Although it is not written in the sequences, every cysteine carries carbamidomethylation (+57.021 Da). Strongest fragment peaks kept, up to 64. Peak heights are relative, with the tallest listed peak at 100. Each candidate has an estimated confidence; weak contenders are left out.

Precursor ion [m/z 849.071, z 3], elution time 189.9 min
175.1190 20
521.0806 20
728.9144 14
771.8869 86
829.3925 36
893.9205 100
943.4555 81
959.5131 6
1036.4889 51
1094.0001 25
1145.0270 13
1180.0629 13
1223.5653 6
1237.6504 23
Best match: VSATDWVEDGWNPDETVELARR (0.90)
Molecular formula: C110H165N31O39
Monoisotopic mass: 2544.1881 Da
Explained intensity: 82%
Bond coverage: 8 of 21
Measured neutral mass: 2544.191 Da
Residues the ladder does not order: S2-T4, G10-R21
Annotated peaks: y1 at 175.1190, y13(2+) at 771.8869, y14(2+) at 829.3925, y15(2+) at 893.9205, y16(2+) at 943.4555, y17(2+) at 1036.4889, y18(2+) at 1094.0001, y21(2+) at 1223.5653

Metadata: Species: Pseudomonas putida KT2440. Conditions of this sample: strain: PaW85 (KT2440 isogenic); material: whole cells; genotype: truA deletion; medium: M9 glucose + casamino acids; time: mid-log phase. Digested with trypsin. MS instrument: LTQ Orbitrap XL.